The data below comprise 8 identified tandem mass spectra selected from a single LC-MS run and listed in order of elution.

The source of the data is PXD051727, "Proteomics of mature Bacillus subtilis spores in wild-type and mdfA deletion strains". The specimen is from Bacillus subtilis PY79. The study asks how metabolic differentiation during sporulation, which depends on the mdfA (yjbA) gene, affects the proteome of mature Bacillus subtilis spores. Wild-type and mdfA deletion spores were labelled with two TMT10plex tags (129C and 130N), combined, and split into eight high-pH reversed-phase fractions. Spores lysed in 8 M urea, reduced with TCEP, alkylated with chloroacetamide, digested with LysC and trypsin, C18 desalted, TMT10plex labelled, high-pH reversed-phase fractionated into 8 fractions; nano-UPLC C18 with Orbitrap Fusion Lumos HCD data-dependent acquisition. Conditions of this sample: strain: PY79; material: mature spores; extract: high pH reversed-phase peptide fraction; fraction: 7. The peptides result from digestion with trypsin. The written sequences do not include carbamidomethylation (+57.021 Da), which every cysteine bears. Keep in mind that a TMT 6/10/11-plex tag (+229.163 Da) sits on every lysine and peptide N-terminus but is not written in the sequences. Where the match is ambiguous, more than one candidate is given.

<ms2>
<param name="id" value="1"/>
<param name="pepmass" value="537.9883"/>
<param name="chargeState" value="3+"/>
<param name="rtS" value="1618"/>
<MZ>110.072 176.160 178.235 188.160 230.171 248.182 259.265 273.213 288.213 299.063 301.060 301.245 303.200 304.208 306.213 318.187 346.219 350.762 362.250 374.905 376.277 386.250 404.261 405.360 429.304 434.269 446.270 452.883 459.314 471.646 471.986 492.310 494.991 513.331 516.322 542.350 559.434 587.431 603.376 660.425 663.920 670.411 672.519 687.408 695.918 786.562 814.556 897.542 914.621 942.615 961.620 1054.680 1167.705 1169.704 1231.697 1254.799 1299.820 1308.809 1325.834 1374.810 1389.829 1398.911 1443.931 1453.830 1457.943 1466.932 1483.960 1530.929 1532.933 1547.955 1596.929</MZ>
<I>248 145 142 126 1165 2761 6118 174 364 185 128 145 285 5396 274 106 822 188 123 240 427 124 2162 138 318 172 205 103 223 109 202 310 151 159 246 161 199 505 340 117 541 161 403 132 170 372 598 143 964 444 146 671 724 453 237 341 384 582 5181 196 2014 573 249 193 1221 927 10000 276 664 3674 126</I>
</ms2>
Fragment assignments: {"y1": 376.28, "b1": 587.43, "b2++": 350.76, "b3": 814.56, "b4": 942.62, "y2-CH4SO": 459.31, "a1": 559.43, "a2": 672.52, "a3": 786.56, "a4": 914.62, "cleaved tag": 230.17}
Plausible peptides:
  KINQM(+15.99)M(+15.99)K - 90%
Modified residues: oxidation on M5 and oxidation on M6
Calculated monoisotopic mass: 1610.9457 Da
Matched intensity: 9%
Backbone bonds with an ion: 5 of 6
Source protein: UPF0154 protein YneF (yneF, P45708)

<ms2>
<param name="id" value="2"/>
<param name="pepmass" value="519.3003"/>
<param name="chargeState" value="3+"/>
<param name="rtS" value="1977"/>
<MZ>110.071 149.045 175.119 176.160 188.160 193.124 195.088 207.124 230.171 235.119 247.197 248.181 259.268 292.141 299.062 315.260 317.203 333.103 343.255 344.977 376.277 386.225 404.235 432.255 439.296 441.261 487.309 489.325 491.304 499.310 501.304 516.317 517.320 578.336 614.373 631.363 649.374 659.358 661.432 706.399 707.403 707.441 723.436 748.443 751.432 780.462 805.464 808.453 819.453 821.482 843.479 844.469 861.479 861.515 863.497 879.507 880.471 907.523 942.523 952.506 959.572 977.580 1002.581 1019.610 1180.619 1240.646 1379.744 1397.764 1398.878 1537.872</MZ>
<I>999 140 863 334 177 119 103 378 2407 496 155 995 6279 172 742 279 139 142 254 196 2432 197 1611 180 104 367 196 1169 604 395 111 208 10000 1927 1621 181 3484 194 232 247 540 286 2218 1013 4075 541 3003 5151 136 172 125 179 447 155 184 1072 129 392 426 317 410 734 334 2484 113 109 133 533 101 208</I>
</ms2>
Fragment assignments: {"y1": 376.28, "y2": 491.30, "y3": 578.34, "y4": 649.37, "y5": 748.44, "y6": 805.46, "y7": 942.52, "b1": 317.20, "b2": 404.24, "b3": 517.32, "b4": 614.37, "b5": 751.43, "b6": 808.45, "b7": 907.52, "b10": 1180.62, "y4-H2O": 631.36, "b2-H2O": 386.23, "b3-H2O": 499.31, "a3": 489.33, "a5": 723.44, "a6": 780.46, "internal HG": 195.09, "internal PH-CO": 207.12, "internal PH": 235.12, "internal PHG": 292.14, "H immonium": 110.07, "cleaved tag": 230.17}
Plausible peptides:
  SSLPHGVASDK - 99%
Modified residues: only the fixed ones
Calculated monoisotopic mass: 1554.8772 Da
Matched intensity: 68%
Backbone bonds with an ion: 10 of 10
Source protein: Uncharacterized peptidase YqhT (yqhT, P54518)

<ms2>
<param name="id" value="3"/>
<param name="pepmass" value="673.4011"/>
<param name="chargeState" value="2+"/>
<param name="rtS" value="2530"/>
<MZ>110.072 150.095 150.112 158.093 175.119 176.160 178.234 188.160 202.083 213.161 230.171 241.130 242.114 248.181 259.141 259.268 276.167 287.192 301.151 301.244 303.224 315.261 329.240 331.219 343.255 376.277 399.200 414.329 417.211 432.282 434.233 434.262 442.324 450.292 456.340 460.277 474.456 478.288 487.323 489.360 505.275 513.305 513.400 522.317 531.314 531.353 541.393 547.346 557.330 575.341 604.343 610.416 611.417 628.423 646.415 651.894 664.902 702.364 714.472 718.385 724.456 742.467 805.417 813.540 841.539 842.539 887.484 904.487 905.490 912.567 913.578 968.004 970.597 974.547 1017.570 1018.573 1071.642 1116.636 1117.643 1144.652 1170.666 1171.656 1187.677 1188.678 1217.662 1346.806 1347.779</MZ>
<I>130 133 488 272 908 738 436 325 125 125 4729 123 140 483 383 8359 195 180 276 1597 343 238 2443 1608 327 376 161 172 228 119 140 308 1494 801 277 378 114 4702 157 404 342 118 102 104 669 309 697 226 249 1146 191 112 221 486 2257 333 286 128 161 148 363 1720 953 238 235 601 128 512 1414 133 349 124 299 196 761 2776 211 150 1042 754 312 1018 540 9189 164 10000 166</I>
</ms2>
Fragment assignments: {"y1": 175.12, "y2": 276.17, "y4": 434.23, "y5": 505.28, "y6": 604.34, "y7": 718.39, "y8": 805.42, "y9": 904.49, "y10": 1017.57, "b1": 329.24, "b2": 442.32, "b3": 541.39, "b4": 628.42, "b5": 742.47, "b6": 841.54, "b7": 912.57, "y1-NH3": 158.09, "y2-NH3": 259.14, "y4-NH3": 417.21, "b4-H2O": 610.42, "b5-H2O": 724.46, "a1": 301.24, "a2": 414.33, "a3": 513.40, "a5": 714.47, "a6": 813.54, "cleaved tag": 230.17}
Plausible peptides:
  VIVSNVAGTTR - 99%
Modified residues: only the fixed ones
Calculated monoisotopic mass: 1344.7928 Da
Matched intensity: 25%
Backbone bonds with an ion: 9 of 10
Source protein: GTPase Der (der, P50743)

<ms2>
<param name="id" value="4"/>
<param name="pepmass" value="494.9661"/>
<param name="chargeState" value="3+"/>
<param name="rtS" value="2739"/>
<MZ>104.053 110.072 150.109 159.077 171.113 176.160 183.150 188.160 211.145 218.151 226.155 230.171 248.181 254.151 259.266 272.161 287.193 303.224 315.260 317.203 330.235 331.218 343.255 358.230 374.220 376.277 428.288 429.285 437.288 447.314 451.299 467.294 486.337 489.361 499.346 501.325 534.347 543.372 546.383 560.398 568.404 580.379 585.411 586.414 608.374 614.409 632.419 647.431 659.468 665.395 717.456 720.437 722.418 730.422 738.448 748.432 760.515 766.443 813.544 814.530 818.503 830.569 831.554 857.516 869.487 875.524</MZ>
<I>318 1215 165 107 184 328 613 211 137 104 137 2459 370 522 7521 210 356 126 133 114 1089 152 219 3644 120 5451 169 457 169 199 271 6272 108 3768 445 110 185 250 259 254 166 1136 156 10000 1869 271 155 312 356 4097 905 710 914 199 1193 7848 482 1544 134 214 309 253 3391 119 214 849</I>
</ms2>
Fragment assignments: {"y1": 376.28, "y2": 489.36, "y3": 586.41, "y4": 717.46, "y5": 818.50, "y6": 875.52, "b1": 287.19, "b2": 358.23, "b4": 608.37, "b5": 665.40, "b6": 766.44, "y3-H2O": 568.40, "y6-H2O": 857.52, "b6-H2O": 748.43, "a2": 330.24, "a3": 467.29, "a4": 580.38, "a6": 738.45, "internal GT": 159.08, "internal IG": 171.11, "internal PL-CO": 183.15, "internal PL": 211.15, "internal IGT-H2O": 254.15, "internal IGT": 272.16, "M immonium": 104.05, "H immonium": 110.07, "cleaved tag": 230.17}
Plausible peptides:
  GAHIGTMPLK - 99%
Modified residues: only the fixed ones
Calculated monoisotopic mass: 1481.8794 Da
Matched intensity: 73%
Backbone bonds with an ion: 8 of 9
Source protein: Transaldolase (tal, P19669)

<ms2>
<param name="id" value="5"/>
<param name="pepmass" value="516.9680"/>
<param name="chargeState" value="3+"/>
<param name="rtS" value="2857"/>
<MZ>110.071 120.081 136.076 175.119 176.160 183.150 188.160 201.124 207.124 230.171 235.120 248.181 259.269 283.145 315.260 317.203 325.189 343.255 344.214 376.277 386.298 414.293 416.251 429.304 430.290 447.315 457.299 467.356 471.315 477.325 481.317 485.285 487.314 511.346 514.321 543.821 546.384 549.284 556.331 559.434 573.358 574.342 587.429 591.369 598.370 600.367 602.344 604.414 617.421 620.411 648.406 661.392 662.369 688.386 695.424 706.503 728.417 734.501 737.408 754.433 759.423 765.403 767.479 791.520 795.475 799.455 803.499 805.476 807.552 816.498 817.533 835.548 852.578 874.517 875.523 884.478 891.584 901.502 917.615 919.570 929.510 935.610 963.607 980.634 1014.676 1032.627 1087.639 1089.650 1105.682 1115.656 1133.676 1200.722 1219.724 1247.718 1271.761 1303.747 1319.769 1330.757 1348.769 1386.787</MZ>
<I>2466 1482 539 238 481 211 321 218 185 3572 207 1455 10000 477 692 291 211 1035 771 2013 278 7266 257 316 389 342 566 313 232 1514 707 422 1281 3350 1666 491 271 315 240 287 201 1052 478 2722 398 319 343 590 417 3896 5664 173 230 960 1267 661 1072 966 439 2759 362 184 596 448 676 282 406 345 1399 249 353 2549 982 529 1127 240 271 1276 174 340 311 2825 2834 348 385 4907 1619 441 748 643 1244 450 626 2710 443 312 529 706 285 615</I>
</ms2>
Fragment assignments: {"y1": 376.28, "y2": 477.33, "y3": 591.37, "y4": 754.43, "y5": 901.50, "b1": 343.26, "b2": 414.29, "b3": 511.35, "b4": 648.41, "b5": 795.48, "y3-H2O": 573.36, "y3-NH3": 574.34, "y4-NH3": 737.41, "y5-NH3": 884.48, "a1": 315.26, "a2": 386.30, "a4": 620.41, "a5": 767.48, "H immonium": 110.07, "F immonium": 120.08, "Y immonium": 136.08, "cleaved tag": 230.17}
Plausible peptides:
  LAPHFYNTK - 99%
Modified residues: only the fixed ones
Calculated monoisotopic mass: 1547.8866 Da
Matched intensity: 41%
Backbone bonds with an ion: 8 of 8
Source protein: Uncharacterized aminotransferase YcbU (ycbU, P42253)

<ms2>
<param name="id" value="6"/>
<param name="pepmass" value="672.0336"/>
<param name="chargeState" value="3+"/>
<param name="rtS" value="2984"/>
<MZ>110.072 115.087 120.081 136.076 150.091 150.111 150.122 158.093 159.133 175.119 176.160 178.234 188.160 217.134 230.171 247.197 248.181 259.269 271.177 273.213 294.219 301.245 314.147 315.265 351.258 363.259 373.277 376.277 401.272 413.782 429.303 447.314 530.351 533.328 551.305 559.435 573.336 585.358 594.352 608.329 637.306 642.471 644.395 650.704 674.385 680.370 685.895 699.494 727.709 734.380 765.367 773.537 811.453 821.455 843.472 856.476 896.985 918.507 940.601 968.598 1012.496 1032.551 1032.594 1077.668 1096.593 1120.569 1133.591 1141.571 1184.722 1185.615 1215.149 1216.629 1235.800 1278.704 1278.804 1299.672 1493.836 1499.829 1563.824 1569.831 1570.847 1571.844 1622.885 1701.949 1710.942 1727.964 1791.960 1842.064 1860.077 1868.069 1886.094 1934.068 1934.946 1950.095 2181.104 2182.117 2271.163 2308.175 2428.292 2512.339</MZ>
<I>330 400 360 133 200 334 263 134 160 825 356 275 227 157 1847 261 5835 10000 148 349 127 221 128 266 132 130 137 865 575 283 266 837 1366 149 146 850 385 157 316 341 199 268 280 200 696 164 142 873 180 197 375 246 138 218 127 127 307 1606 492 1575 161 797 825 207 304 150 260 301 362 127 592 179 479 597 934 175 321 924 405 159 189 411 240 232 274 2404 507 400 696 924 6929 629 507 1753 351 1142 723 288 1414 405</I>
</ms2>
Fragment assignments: {"y1": 175.12, "y5": 573.34, "y6": 674.39, "y7": 821.46, "y8": 918.51, "y9": 1032.55, "y10": 1133.59, "b1++": 294.22, "b5": 1096.59, "y1-NH3": 158.09, "y2-NH3": 271.18, "y11-CH4SO": 1216.63, "b5-CH4SO": 1032.59, "b10-CH4SO": 1563.82, "a1": 559.44, "precursor-CH4SO+++": 650.70, "F immonium": 120.08, "cleaved tag": 230.17}
Plausible peptides:
  KM(+15.99)M(+15.99)TNPFTGEVIR - 90%
Modified residues: oxidation on M2 and oxidation on M3
Calculated monoisotopic mass: 2013.0793 Da
Matched intensity: 15%
Backbone bonds with an ion: 8 of 12
Source protein: Uncharacterized protein YojN (yojN, O31850)

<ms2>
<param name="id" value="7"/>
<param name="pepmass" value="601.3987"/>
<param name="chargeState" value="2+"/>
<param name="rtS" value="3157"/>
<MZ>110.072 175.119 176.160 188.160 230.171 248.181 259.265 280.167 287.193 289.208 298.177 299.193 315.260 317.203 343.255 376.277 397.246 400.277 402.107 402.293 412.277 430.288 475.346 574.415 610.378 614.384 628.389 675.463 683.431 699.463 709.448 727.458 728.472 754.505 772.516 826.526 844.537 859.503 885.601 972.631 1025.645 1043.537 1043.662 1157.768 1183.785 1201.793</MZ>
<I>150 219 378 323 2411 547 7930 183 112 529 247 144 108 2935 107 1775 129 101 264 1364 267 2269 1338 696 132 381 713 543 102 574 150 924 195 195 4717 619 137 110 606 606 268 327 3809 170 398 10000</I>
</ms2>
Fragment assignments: {"y1": 376.28, "y2": 475.35, "y3": 574.42, "y4": 675.46, "y5": 772.52, "y6": 885.60, "b1": 317.20, "b2": 430.29, "b4": 628.39, "b5": 727.46, "b6": 826.53, "y5-H2O": 754.51, "b2-H2O": 412.28, "b4-H2O": 610.38, "b5-H2O": 709.45, "a1": 289.21, "a2": 402.29, "a5": 699.46, "precursor": 1201.79, "internal PTV-H2O": 280.17, "internal PTV": 298.18, "internal PTVV": 397.25, "cleaved tag": 230.17}
Plausible peptides:
  SLPTVVK - 99%
Modified residues: only the fixed ones
Calculated monoisotopic mass: 1200.7848 Da
Matched intensity: 66%
Backbone bonds with an ion: 6 of 6
Source protein: UPF0354 protein YtpQ (ytpQ, O34496)

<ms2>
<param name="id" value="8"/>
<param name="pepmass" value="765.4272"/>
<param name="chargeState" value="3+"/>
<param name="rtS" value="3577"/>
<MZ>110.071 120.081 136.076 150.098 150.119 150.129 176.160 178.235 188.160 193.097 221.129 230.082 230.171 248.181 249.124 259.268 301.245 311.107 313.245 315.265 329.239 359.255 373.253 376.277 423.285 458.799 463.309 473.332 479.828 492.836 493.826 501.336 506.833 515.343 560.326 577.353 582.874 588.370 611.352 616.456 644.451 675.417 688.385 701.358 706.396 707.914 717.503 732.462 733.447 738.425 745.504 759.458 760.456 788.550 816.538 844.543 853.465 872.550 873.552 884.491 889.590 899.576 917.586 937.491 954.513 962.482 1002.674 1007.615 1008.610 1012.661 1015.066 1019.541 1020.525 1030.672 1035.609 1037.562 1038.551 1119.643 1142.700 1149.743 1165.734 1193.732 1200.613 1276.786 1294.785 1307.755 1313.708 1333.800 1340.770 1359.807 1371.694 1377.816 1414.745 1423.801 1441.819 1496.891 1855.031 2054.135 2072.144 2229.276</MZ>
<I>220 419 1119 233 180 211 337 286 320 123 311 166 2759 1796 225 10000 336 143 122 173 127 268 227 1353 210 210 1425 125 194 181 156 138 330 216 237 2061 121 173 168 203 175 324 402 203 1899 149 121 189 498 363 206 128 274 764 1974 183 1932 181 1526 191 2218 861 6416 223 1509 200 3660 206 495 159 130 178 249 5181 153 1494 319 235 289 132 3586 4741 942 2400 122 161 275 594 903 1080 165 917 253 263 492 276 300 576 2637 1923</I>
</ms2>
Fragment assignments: {"y1": 376.28, "y2": 463.31, "y3": 577.35, "y4": 706.40, "y5": 853.47, "y6": 954.51, "b2": 644.45, "b3": 745.50, "b3++": 373.25, "b4": 816.54, "b5": 917.59, "b6": 1030.67, "b7": 1193.73, "b8": 1340.77, "b9": 1441.82, "y3-NH3": 560.33, "y4-H2O": 688.39, "y6-NH3": 937.49, "y8-CH4SO": 1200.61, "y10-CH4SO": 1414.75, "b5-H2O": 899.58, "b6-H2O": 1012.66, "b6-H2O++": 506.83, "b7-H2O++": 588.37, "b9-CH4SO": 1377.82, "b9-H2O": 1423.80, "a2": 616.46, "a3": 717.50, "a5": 889.59, "a6": 1002.67, "a7": 1165.73, "internal TF-CO": 221.13, "internal TF": 249.12, "internal YM(+15.99)": 311.11, "F immonium": 120.08, "Y immonium": 136.08, "cleaved tag": 230.17}
Plausible peptides:
  GKTATIYM(+15.99)TFENSK - 99%
Modified residues: oxidation on M8
Calculated monoisotopic mass: 2293.2597 Da
Matched intensity: 58%
Backbone bonds with an ion: 12 of 13
Source protein: Spore coat protein GerQ (gerQ, P39620)